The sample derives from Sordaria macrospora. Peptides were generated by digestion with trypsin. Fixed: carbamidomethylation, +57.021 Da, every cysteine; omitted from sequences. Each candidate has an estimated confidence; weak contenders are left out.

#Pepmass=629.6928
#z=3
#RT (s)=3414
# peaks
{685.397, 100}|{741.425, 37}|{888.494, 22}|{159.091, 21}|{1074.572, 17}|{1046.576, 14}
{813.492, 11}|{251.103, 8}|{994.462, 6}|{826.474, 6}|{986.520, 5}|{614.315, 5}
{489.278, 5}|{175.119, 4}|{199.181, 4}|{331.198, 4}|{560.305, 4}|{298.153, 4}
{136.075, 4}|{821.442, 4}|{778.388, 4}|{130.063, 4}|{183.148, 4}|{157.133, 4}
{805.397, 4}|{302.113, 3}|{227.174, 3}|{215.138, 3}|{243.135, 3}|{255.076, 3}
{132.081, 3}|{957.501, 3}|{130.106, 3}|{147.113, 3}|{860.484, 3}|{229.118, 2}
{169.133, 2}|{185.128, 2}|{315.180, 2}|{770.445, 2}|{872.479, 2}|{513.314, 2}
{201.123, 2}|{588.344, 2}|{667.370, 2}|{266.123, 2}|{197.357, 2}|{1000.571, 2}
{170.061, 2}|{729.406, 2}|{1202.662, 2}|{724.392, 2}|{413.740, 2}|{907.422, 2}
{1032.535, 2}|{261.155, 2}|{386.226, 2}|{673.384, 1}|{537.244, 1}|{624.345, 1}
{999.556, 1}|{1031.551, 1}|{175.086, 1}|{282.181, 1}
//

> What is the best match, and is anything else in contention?
RALATIDFWKPVSNIR
Certainty: firm

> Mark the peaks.
685.397: y6, 741.425: b7, 888.494: b8, 159.091: W immonium, 1074.572: b9, 1046.576: a9, 813.492: y7, 489.278: y4, 175.119: y1, 157.133: int(AL-CO), 215.138: int(TI), 229.118: int(ID), 185.128: int(AL), 315.180: int(WK), 513.314: b5, 201.123: int(ID-CO), 588.344: y5, 1202.662: b10, 724.392: b7-NH3

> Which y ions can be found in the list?
y1, y4, y5, y6 and y7.

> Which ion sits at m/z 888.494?
The identity of the m/z 888.494 peak is b8: the first 8 residues (RALATIDF), charge 1+.